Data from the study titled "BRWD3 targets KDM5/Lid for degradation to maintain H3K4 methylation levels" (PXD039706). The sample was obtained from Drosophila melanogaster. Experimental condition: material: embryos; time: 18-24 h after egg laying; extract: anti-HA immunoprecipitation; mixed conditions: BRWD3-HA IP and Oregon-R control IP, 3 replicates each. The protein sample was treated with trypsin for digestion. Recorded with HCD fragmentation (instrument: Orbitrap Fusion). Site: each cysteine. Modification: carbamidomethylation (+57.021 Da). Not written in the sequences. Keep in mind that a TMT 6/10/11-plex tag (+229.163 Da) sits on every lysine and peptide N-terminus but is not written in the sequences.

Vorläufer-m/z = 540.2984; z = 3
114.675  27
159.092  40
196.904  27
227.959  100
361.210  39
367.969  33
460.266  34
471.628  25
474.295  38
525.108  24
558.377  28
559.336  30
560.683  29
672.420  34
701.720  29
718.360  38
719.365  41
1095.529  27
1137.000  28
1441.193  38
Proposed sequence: MLEDTQLVWVR - 99%
Mass error: -1.1 ppm
Share of listed intensity explained: 36%
Bond coverage: 6 of 10
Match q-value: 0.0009
Source protein: Myosin heavy chain 95F (jar, Q01989)
Position in protein: 1-11
Protein's organism: Drosophila melanogaster
Stretches of unproven order: E3-D4, T5-Q6, W9-R11
Assigned peaks:
159.092 → W immonium
361.210 → b1
460.266 → y3
474.295 → b2
559.336 → y4
672.420 → y5
718.360 → b4